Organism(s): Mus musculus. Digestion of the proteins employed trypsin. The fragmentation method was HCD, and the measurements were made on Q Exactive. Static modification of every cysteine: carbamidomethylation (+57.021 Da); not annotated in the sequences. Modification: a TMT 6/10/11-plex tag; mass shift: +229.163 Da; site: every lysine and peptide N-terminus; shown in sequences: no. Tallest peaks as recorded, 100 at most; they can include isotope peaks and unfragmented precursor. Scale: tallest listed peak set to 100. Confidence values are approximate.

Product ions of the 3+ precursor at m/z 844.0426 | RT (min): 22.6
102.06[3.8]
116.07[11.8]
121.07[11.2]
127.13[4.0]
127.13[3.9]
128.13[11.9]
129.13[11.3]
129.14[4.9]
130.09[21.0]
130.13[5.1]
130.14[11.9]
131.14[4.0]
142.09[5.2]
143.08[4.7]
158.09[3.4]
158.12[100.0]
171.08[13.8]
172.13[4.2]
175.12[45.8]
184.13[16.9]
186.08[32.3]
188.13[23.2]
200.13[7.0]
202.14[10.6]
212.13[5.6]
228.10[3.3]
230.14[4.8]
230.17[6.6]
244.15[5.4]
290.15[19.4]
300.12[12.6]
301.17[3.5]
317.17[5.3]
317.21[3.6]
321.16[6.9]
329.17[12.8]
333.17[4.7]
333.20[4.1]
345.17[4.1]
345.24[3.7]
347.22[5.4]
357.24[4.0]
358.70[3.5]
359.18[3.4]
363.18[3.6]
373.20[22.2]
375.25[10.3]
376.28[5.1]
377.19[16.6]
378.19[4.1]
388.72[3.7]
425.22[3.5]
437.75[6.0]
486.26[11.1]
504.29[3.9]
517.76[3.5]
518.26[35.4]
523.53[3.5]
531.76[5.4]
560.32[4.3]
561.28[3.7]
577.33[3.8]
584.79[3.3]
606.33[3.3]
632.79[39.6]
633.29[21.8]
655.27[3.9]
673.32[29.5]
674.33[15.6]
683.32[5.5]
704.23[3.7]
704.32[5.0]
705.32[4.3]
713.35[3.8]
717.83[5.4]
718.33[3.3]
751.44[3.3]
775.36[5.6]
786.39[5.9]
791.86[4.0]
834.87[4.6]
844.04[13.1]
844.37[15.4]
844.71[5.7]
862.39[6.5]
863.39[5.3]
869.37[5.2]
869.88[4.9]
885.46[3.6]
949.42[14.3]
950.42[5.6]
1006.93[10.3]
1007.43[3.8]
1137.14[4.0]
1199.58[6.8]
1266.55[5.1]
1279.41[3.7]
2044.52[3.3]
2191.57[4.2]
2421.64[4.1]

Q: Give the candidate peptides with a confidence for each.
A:
- SRENSVCSDTSESSAADVEDR 0.99

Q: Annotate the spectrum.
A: 102.06 is immonium E, 127.13 is tag reporter, 127.13 is tag reporter, 128.13 is tag reporter, 129.13 is tag reporter, 129.14 is tag reporter, 130.13 is tag reporter, 130.14 is tag reporter, 131.14 is tag reporter, 158.09 is y1-17, 175.12 is y1, 230.17 is intact tag, 290.15 is y2, 358.70 is b4^2, 518.26 is y4, 531.76 is b7^2, 632.79 is b9^2, 633.29 is b9^2 M+1, 683.32 is b10^2, 704.32 is y6, 705.32 is y6 M+1, 717.83 is b11-18^2, 718.33 is b11-18^2 M+1, 775.36 is y7, 786.39 is b5-17, 834.87 is b13^2, 844.04 is precursor^3, 844.37 is precursor^3 M+1, 844.71 is precursor^3 M+2, 862.39 is y8, 863.39 is y8 M+1, 869.37 is b14-18^2, 885.46 is b6-17, 949.42 is y9, 950.42 is y9 M+1, 1006.93 is b17^2, 1007.43 is b17^2 M+1, 1266.55 is y12

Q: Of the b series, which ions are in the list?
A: b4, b7, b9, b10, b13 and b17.

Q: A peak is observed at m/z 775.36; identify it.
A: m/z 775.36 is labelled y7, which refers to the last 7 residues (AADVEDR), charge 1+.